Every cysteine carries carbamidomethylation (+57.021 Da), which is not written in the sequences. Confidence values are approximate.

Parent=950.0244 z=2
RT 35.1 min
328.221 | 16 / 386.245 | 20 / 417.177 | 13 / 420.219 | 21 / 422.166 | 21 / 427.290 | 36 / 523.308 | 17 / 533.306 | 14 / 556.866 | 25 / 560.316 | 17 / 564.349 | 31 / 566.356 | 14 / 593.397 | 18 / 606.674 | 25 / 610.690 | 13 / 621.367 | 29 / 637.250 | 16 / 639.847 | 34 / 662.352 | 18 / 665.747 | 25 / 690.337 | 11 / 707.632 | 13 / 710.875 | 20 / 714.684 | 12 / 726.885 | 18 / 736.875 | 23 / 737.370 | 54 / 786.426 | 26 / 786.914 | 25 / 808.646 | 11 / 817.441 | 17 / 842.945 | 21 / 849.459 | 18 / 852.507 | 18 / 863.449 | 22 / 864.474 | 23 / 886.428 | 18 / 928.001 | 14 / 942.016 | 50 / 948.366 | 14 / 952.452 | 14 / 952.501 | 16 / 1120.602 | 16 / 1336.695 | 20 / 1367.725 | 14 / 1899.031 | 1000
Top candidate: TLLVHGGTSGIGTTAIAMAK (confidence 0.90)
Chemical formula: C82H143N23O26S
Precursor mass error: +2.5 ppm
Cleavages seen: 9 of 19
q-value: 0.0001
Taxon: Caulobacter vibrioides
Observed mass: 1898.034 Da
Peptide ends: one end was not made by the enzyme
Order not shown by the fragments: T1-L2, G7-T8, S9-I11, G12-A15, A17-K20
Peak assignments: 1899.031 parent, 427.290 b4, 639.847 y14^2, 564.349 b5, 621.367 b6, 786.426 y17^2, 736.875 y16^2, 863.449 y9, 420.219 y4, 842.945 y18^2, 328.221 b3, 1120.602 y12, 533.306 y5

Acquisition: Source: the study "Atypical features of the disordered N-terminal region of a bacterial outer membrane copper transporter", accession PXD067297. Organism of origin: Caulobacter vibrioides NA1000. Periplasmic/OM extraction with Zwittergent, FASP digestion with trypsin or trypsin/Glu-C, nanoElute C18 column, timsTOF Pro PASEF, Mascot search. enzyme=trypsin. MS/MS acquired on timsTOF Pro.